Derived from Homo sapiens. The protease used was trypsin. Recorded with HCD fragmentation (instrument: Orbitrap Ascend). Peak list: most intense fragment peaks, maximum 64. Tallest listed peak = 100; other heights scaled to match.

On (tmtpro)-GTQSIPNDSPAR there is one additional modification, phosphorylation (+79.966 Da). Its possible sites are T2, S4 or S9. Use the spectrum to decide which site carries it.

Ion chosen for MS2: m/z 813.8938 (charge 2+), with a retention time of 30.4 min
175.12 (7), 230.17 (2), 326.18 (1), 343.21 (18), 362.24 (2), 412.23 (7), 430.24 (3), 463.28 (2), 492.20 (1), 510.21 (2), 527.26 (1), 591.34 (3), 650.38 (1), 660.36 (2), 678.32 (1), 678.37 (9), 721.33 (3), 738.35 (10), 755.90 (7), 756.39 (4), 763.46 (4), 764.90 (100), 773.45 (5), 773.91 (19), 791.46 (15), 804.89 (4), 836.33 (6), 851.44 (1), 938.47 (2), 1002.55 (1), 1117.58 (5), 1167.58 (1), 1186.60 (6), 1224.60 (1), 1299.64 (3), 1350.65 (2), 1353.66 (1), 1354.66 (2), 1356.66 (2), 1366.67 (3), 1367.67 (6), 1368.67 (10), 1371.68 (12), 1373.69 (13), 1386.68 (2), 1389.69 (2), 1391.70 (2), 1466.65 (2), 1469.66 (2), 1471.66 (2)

For b4+ at 678.37, b5+ at 791.46 and y7+ at 836.33, S9 gives a match and placement on S4 gives none. Evidence: b4+ at 678.37, b5+ at 791.46 and y7+ at 836.33. Fits S9. Does not fit T2. S9 is the site: (tmtpro)-GTQSIPNDS(ph)PAR.

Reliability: 0.99
Fragment annotation:
ion	m/z
parent-H3PO4++	764.90
y3+	343.21
b5+	791.46
y7-H3PO4+	738.35
b4+	678.37
y1+	175.12
y4-H3PO4+	412.23
b9-H3PO4+	1186.60
y7+	836.33
b5-H2O+	773.45
b8+	1117.58
parent-H2O++	804.89
a5+	763.46
b3+	591.34
y4+	510.21
y9-H3PO4+	938.47
b4-H2O+	660.36
b1+	362.24
b2+	463.28
y11-H3PO4+	1167.58
y3-NH3+	326.18
y5-H3PO4+	527.26
y8-H3PO4+	851.44
b7+	1002.55
a4+	650.38
y4-H2O+	492.20